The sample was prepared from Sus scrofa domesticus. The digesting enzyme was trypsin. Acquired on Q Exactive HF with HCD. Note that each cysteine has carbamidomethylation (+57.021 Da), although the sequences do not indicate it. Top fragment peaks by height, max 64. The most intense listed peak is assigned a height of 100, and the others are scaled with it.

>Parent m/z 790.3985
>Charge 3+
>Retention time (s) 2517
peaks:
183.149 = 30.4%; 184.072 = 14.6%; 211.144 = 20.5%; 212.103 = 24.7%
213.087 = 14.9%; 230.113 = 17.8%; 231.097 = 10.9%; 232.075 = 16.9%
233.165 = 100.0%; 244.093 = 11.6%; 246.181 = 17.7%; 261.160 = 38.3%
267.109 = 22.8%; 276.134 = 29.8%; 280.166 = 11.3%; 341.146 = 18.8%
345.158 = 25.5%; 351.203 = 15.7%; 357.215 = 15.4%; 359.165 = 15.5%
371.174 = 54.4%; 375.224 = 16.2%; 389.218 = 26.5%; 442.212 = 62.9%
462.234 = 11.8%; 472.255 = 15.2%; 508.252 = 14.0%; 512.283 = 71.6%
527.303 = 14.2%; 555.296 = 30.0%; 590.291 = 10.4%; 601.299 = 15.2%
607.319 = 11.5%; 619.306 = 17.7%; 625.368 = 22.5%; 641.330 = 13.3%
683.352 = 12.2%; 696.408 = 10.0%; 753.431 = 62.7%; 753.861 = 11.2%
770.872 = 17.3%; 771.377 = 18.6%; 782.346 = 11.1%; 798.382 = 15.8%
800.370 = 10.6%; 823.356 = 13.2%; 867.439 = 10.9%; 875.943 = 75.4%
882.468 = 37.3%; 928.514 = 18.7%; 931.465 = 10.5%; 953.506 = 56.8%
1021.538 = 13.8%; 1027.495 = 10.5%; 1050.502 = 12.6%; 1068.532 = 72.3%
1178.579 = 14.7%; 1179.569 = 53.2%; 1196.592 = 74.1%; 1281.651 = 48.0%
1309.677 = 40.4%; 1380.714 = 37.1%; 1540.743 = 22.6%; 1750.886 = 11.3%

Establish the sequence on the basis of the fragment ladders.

At charge 3+, a precursor m/z of 790.3985 gives a neutral mass of 2368.174 Da.

y ladder, read from the C-terminal end, beginning with water plus a proton (19.018):
y2 246.181: +227.163 = perhaps K + V (order unknown)
y3 375.224: +129.043 = E
y4 512.283: +137.059 = H
y5 625.368: +113.085 = L/I
y6 696.408: +71.040 = A
y7 753.431: +57.023 = G
y8 882.468: +129.037 = E
y9 953.506: +71.038 = A
y10 1068.532: +115.026 = D
y11 1196.592: +128.060 = Q
y12 1309.677: +113.085 = L/I
y13 1380.714: +71.037 = A
y14 1540.743: +160.029 = C(+57.02)
y16 1750.886: +210.143 = perhaps L/I + P (order unknown)
Step from the last y ion to MH+: 618.29 = an unresolved gap

b ions, from the N-terminus, starting at a proton (1.007):
b2 261.160: +260.153 = perhaps F + L/I (order unknown)
b3 389.218: +128.058 = Q
b5 619.306: +230.088 = perhaps E + T (order unknown)

Together the steps give [260.153]Q[230.088][210.143]CALQDAEGALHE[227.163], with each open stretch written as its mass. Leu and Ile weigh the same, so both are written L.

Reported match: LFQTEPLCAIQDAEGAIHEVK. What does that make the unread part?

Gap 260.153 -> LF (260.152)
Gap 230.088 -> TE (230.090)
Gap 210.143 -> PL (210.137)
Gap 227.163 -> VK (227.163)
Calculated mass 2368.173 Da; observed 2368.174 Da.

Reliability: secure
Identified fragments: {"y2": 246.181, "y3": 375.224, "y4": 512.283, "y5": 625.368, "y6": 696.408, "y7": 753.431, "y8": 882.468, "y9": 953.506, "y10": 1068.532, "y11": 1196.592, "y12": 1309.677, "y13": 1380.714, "y14": 1540.743, "y14++": 770.872, "y16": 1750.886, "y16++": 875.943, "b2": 261.160, "b3": 389.218, "b5": 619.306, "y3-H2O": 357.215, "y11-H2O": 1178.579, "y11-NH3": 1179.569, "y11-NH3++": 590.291, "y16-NH3++": 867.439, "y17-H2O++": 931.465, "b4-H2O": 472.255, "b5-H2O": 601.299, "a2": 233.165, "internal PL-CO": 183.149, "internal PL": 211.144, "internal QT-H2O": 212.103, "internal TE-H2O": 213.087, "internal QT": 230.113, "internal TE": 231.097, "internal CA": 232.075, "internal QD": 244.093, "internal HE": 267.109, "internal FQ": 276.134, "internal LCA": 345.158, "internal PLC": 371.174, "internal PLCA": 442.212, "internal PLCAI": 555.296, "internal PLCAIQ": 683.352, "y14++ isotope": 771.377}